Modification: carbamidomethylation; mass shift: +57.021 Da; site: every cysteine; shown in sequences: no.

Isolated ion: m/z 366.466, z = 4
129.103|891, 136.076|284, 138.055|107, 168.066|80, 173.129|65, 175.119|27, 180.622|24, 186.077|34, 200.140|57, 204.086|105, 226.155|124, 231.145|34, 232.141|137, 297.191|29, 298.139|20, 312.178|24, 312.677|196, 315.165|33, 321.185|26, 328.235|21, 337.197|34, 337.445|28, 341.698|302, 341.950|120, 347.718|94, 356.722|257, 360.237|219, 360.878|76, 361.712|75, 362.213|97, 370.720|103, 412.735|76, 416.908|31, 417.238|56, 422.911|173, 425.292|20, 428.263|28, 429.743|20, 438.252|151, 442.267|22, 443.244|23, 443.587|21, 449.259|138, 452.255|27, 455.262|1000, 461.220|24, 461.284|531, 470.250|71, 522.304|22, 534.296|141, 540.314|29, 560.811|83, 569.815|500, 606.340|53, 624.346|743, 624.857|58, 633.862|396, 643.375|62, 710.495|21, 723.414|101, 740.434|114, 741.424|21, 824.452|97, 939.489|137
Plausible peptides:
1. VPKAKDTVYTKGR	99%
Modified residues: none | Elemental formula: C65H111N19O19 | Calculated monoisotopic mass: 1461.8304 Da | Intensity explained: 70% | Bond coverage: 12 of 12 | Source protein: Beta-casein (CSN2, P05814) | Location: 101-113 | Protein's organism: Homo sapiens | Precursor neutral mass: 1461.835 Da | Residues the ladder does not order: none
Fragment annotation: {"y1 +R": 175.119, "y2 +G": 232.141, "y3 +K": 360.237, "y3^2": 180.622, "y4 +T": 461.284, "y4^2": 231.145, "y5 +Y": 624.346, "y5^2": 312.677, "y6 +V": 723.414, "y6^2": 362.213, "y7^2 +T": 412.735, "y8 +D": 939.489, "y8^2": 470.250, "y9^2 +K": 534.296, "y10^2 +A": 569.815, "y11^2 +K": 633.862, "y11^3": 422.911, "y12^3 +P": 455.262, "y12^4": 341.698, "b7": 740.434, "b7^2": 370.720, "y5-H2O": 606.340, "y10-H2O^2": 560.811, "y11-H2O^2": 624.857, "b7-H2O^2": 361.712, "internal KA": 200.140, "internal PK": 226.155, "internal PKA": 297.191, "internal AKD": 315.165, "internal KAK": 328.235, "internal PKAKD": 540.314, "imm Y": 136.076, "y12^4 M+1": 341.950}

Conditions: Derived from Homo sapiens. The study asks whether peptides from dietary cow's milk proteins pass into human breast milk. Breast milk from mothers drinking a cup of bovine milk daily was compared, in blinded assays, with milk from mothers on a strict dairy-free diet, using LC-MS/MS peptide identification alongside Western blot and ELISA. Recorded for this sample: material: breast milk. Fragmentation: HCD.